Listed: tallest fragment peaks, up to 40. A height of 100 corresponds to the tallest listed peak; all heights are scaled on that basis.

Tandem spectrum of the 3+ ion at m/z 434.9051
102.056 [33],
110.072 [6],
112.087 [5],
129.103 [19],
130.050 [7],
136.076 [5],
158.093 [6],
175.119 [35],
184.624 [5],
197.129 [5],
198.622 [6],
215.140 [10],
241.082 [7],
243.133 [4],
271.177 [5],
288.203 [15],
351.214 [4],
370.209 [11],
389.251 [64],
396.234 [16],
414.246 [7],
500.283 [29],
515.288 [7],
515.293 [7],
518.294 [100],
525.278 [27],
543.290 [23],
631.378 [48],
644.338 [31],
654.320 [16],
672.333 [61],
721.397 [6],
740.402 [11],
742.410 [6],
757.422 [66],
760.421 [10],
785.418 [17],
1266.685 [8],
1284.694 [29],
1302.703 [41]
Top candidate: RKEEELETLR
ID confidence: very high
Modified residues: none | Elemental formula: C54H95N17O20 | Calculated mass: 1301.6939 Da | Mass error: -0.4 ppm | Intensity explained: 85% | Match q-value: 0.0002 | Source protein: PIH1 N-terminal domain-containing protein (Tb10.389.0670, Q388W0) | Protein positions: 611-620 | Species: Trypanosoma brucei | Neutral mass: 1301.693 Da
Assignments:
m/z 518.294: y_4
m/z 757.422: a_6
m/z 389.251: y_3
m/z 672.333: b_5
m/z 631.378: y_5
m/z 1302.703: precursor
m/z 175.119: y_1
m/z 102.056: imm E
m/z 644.338: a_5
m/z 500.283: y_4-18
m/z 525.278: b_4-18
m/z 543.290: b_4
m/z 785.418: b_6
m/z 396.234: b_3-18
m/z 654.320: b_5-18
m/z 288.203: y_2
m/z 215.140: TL internal
m/z 760.421: y_6
m/z 414.246: b_3
m/z 515.293: a_4
m/z 742.410: y_6-18
m/z 198.622: b_3-18^2+
m/z 158.093: y_1-17
m/z 197.129: TL-18 internal
m/z 112.087: imm R-17
m/z 271.177: y_2-17
m/z 243.133: EL internal

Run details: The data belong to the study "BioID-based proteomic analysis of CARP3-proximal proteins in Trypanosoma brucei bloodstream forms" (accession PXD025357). Sample from Trypanosoma brucei. Sample details: material: cells; time: bloodstream form. Protein digestion was performed with trypsin. Run on Q Exactive. The peak lists were processed by MaxQuant, which moves fragments of known charge to their 1+ m/z.